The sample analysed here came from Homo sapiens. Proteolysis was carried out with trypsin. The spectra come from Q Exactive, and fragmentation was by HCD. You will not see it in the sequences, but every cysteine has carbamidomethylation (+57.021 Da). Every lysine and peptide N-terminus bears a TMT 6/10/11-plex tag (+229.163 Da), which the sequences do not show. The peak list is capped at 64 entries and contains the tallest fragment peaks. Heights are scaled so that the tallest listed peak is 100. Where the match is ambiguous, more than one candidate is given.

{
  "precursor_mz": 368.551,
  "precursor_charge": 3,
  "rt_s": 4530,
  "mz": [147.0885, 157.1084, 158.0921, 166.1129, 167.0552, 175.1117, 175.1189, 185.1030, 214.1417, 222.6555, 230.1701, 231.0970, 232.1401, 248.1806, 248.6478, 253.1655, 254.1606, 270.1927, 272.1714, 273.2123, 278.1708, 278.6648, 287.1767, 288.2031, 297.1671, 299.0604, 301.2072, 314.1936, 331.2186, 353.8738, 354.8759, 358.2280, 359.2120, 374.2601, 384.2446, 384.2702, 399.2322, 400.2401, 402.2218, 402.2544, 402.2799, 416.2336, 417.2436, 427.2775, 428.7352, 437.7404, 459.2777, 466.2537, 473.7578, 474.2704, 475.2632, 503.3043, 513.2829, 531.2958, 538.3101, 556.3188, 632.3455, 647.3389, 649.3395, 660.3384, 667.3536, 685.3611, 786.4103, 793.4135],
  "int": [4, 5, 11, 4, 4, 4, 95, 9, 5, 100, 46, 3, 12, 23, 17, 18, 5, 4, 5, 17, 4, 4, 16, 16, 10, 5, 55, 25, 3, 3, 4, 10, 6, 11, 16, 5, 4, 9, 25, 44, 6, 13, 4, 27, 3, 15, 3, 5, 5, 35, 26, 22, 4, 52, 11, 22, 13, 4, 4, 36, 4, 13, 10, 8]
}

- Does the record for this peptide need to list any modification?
  No.

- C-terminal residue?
  Arginine, symbol R.

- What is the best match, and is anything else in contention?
  ATEELRR (0.99)

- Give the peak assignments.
  y(1)-H2O+ = 157.1084, y(1)-NH3+ = 158.0921, y(2)++ = 166.1129, y(1)+ = 175.1189, y(3)-NH3++ = 214.1417, y(3)++ = 222.6555, tag ion = 230.1701, internal TE = 231.0970, internal LR = 270.1927, a(1)+ = 273.2123, y(4)-H2O++ = 278.1708, y(4)-NH3++ = 278.6648, y(4)++ = 287.1767, b(1)+ = 301.2072, y(2)-NH3+ = 314.1936, y(2)+ = 331.2186, a(2)+ = 374.2601, b(2)-H2O+ = 384.2446, internal ELR = 399.2322, y(6)++ = 402.2218, b(2)+ = 402.2544, y(3)-NH3+ = 427.2775, a(3)+ = 503.3043, b(3)-H2O+ = 513.2829, b(3)+ = 531.2958, y(4)-NH3+ = 556.3188, a(4)+ = 632.3455, b(4)+ = 660.3384, y(5)-NH3+ = 685.3611, y(6)-NH3+ = 786.4103

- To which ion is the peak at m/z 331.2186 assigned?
  The ion at m/z 331.2186 is y(2)+, corresponding to the last 2 residues (RR), charge 1+.

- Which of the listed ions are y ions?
  y1, y2, y3, y4 and y6.